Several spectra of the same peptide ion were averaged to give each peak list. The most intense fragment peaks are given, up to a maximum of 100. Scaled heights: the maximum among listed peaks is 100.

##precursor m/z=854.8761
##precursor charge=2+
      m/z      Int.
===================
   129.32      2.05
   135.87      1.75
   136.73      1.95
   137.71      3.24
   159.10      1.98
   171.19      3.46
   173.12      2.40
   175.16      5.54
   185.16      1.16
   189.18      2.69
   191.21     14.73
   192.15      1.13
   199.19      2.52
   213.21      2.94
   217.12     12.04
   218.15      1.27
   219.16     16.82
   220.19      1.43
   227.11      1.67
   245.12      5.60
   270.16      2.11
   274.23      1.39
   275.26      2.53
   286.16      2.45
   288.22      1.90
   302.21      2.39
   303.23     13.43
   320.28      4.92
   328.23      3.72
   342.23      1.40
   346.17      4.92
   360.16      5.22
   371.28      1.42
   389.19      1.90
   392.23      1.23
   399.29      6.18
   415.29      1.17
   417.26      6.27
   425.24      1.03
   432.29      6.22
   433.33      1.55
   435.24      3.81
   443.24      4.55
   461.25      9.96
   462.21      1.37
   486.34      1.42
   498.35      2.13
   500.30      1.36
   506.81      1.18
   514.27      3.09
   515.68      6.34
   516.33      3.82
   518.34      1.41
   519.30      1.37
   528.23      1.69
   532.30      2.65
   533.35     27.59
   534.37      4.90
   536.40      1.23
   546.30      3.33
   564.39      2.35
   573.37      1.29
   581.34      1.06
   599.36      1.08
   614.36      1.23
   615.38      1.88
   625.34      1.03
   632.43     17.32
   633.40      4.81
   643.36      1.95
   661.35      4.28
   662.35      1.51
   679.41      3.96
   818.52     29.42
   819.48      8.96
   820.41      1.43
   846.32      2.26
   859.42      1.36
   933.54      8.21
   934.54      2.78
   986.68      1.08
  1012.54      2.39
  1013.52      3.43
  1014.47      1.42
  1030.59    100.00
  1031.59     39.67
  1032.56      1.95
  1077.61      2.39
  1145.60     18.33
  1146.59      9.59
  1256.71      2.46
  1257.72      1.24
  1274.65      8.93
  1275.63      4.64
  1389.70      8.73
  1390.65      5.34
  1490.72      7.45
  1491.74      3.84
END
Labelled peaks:
175.16 y1
303.23 y2
432.29 y3
533.35 y4
632.43 y5
818.52 y6
933.54 y7
1030.59 y8
1145.60 y9
1274.65 y10
1389.70 y11
1490.72 y12
219.16 b2
320.28 b3
435.24 b4
564.39 b5
679.41 b6
1077.61 b9
286.16 y2-17
516.33 y4-17
1012.54 y8-18
1013.52 y8-17
1256.71 y10-18
302.21 b3-18
417.26 b4-18
546.30 b5-18
661.35 b6-18
191.21 a2
433.33 y3 M+1
534.37 y4 M+1
633.40 y5 M+1
662.35 b6-18 M+1
819.48 y6 M+1
934.54 y7 M+1
1014.47 y8-17 M+1
1031.59 y8 M+1
1146.59 y9 M+1
1275.63 y10 M+1
1390.65 y11 M+1
1491.74 y12 M+1
Best match: FATDEDPDWVTEQR (0.99)
Elemental formula: C74H105N19O28
Theoretical neutral mass: 1707.7376 Da
Matched intensity: 74%
Cleavages seen: 12 of 13
Residues whose order the peaks leave open: F1-A2

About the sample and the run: The sample derives from Zea mays. The technique used to fragment the peptides was HCD. Expect fragment mass errors of up to 0.5 m/z.